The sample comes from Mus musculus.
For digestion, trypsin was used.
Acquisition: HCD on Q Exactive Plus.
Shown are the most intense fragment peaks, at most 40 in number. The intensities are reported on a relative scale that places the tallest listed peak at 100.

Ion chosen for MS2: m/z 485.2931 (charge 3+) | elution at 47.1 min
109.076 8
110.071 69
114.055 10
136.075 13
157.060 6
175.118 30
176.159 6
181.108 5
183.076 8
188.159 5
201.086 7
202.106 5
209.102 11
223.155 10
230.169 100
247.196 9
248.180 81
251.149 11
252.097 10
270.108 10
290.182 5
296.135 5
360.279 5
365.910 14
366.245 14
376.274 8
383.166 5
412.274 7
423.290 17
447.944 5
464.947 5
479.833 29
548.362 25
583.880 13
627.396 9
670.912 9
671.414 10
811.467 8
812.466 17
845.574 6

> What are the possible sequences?
1. (ac)-ASSAHLVTIK(tmt)R [99%]

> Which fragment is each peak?
mz,ion
110.07,immonium H
114.06,b1
175.12,y1
183.08,b2-H2O
201.09,b2
230.17,tag ion
270.11,b3-H2O
296.14,int SAH
383.17,int SSAH
423.29,y5 2+
479.83,y6 2+
548.36,y7 2+
583.88,y8 2+
627.40,y9 2+
670.91,y10 2+
671.41,y10 2+ M+1
845.57,y5

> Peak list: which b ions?
b1 and b2.

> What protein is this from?
Proliferation marker protein Ki-67 (Mki67, E9PVX6), residues 2 to 12.

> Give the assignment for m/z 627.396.
The ion y9 2+ accounts for m/z 627.396: the last 9 residues (SAHLVTIKR), charge 2+.